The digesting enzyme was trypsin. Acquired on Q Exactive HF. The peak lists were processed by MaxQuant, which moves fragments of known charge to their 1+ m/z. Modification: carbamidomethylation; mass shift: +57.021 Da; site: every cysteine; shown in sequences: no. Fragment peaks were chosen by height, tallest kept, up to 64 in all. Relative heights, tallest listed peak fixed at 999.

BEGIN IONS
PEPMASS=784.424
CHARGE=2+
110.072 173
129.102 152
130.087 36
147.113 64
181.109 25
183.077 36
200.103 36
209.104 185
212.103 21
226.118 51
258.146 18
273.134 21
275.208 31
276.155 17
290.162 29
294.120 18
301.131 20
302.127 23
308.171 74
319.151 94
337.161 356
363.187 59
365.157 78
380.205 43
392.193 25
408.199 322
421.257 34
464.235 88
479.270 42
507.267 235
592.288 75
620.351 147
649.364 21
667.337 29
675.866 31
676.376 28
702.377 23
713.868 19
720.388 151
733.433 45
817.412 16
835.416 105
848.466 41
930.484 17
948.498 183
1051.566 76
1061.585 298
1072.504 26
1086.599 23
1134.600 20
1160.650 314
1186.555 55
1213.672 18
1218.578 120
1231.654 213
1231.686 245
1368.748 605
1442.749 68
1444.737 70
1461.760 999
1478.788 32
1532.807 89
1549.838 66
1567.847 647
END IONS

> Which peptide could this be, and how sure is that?
AQHAVILDKQTSEK (0.99)

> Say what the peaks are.
110.072 (Imm-H), 129.102 (y1-H2O+), 130.087 (y1-NH3+), 147.113 (y1+), 181.109 (internal HA-CO), 183.077 (b2-NH3+), 200.103 (b2+), 209.104 (internal HA), 258.146 (y2-H2O+), 276.155 (y2+), 308.171 (internal HAV), 319.151 (b3-H2O+), 337.161 (b3+), 363.187 (y3+), 380.205 (a4+), 408.199 (b4+), 421.257 (internal HAVI), 464.235 (y4+), 479.270 (a5+), 507.267 (b5+), 592.288 (y5+), 620.351 (b6+), 675.866 (y12-H2O++), 702.377 (y6-H2O+), 720.388 (y6+), 733.433 (b7+), 817.412 (y7-H2O+), 835.416 (y7+), 848.466 (b8+), 930.484 (y8-H2O+), 948.498 (y8+), 1061.585 (y9+), 1086.599 (b10-H2O+), 1160.650 (y10+), 1213.672 (y11-H2O+), 1231.686 (y11+), 1368.748 (y12+), 1478.788 (y13-H2O+), 1567.847 (prec+)